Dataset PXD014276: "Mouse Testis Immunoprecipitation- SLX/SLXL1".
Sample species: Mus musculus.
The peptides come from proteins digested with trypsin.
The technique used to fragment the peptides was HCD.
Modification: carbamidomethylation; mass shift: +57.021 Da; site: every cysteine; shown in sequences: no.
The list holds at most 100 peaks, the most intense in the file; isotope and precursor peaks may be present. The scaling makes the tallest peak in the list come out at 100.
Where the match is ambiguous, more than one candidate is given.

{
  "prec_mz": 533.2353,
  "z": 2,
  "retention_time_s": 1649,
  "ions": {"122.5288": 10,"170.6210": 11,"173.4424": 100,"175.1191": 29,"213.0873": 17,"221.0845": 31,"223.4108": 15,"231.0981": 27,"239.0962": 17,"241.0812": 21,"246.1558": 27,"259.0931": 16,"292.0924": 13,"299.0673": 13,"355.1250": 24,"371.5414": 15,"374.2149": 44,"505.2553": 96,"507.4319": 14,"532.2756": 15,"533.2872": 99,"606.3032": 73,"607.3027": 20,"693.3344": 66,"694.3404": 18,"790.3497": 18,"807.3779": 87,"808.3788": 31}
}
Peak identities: 175.1191 y1, 246.1558 y2, 374.2149 y3, 505.2553 y4, 606.3032 y5, 693.3344 y6, 807.3779 y7, 259.0931 b2, 790.3497 y7-NH3, 241.0812 b2-H2O, 355.1250 b3-H2O, 231.0981 a2, 607.3027 y5 13C, 694.3404 y6 13C, 808.3788 y7 13C
What it could be:
* EENSTMQAR: 0.99
Mods: none; Chemical formula: C40H68N14O18S; Protein's organism: Mus musculus; Neutral mass: 1064.456 Da; Residues whose order the peaks leave open: none